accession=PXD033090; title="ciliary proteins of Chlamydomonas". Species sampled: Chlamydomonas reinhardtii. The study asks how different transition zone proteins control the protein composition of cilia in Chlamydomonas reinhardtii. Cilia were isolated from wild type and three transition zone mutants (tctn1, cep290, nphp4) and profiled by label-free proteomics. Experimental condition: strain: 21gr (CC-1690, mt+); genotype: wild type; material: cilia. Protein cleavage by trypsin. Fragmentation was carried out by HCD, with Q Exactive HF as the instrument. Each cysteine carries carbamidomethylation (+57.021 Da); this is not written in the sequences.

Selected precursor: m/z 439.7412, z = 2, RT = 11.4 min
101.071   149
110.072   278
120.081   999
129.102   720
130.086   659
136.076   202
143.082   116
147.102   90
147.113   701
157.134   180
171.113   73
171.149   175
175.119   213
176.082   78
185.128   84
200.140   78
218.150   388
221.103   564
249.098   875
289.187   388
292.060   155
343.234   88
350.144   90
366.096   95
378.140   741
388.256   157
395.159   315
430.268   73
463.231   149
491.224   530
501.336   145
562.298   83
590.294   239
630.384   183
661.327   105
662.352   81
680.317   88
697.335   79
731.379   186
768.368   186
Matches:
#1 (pyro)-QHELVAAK [firm, 99%]
Modified residues: cyclisation to pyroglutamate on the N-terminus
Elemental formula: C39H63N11O12
Calculated mass: 877.4658 Da
Error: +2.4 ppm
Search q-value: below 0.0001
Protein: Nephrocystin 3-like N-terminal domain-containing protein (CHLRE_01g039500v5, A0A2K3E799)
Position in protein: 778-785
Measured neutral mass: 877.468 Da
Order taken from the database: Q1-H2
Assignments:
147.113	y(1)
218.150	y(2)
289.187	y(3)
388.256	y(4)
501.336	y(5)
630.384	y(6)
249.098	b(2)
378.140	b(3)
491.224	b(4)
590.294	b(5)
661.327	b(6)
129.102	y(1)-18
130.086	y(1)-17
200.140	y(2)-18
221.103	a(2)
350.144	a(3)
463.231	a(4)
562.298	a(5)
143.082	internal-AA
171.113	internal-VA
101.071	Q immonium
110.072	H immonium